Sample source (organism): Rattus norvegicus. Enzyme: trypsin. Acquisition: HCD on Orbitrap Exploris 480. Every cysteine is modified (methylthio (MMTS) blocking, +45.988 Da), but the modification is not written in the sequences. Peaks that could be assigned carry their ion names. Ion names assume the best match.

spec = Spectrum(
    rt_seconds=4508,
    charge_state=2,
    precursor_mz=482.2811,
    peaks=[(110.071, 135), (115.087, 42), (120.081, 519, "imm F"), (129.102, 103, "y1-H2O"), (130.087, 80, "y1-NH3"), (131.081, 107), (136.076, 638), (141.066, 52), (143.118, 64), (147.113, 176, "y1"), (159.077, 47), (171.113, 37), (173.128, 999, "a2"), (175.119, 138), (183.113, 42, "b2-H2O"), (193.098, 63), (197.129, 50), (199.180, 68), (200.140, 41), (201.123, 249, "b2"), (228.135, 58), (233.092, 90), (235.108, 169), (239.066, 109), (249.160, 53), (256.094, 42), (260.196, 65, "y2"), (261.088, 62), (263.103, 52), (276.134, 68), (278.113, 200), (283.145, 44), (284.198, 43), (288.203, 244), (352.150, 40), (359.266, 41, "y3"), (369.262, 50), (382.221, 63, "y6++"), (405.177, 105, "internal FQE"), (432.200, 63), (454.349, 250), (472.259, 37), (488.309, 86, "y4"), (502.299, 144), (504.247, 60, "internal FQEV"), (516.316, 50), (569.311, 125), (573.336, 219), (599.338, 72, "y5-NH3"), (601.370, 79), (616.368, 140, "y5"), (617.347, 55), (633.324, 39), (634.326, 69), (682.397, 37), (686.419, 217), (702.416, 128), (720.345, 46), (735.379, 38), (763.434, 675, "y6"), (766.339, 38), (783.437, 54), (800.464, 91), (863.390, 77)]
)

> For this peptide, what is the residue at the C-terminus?
It is lysine (K).

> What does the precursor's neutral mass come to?
962.548 Da [(m/z − 1.00728) × 2].

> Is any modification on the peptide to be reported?
No, none.

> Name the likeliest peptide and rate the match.
  SLFQEVLK (confidence 99%)

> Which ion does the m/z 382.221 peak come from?
m/z 382.221 is identified as y6++, representing the last 6 residues (FQEVLK), charge 2+.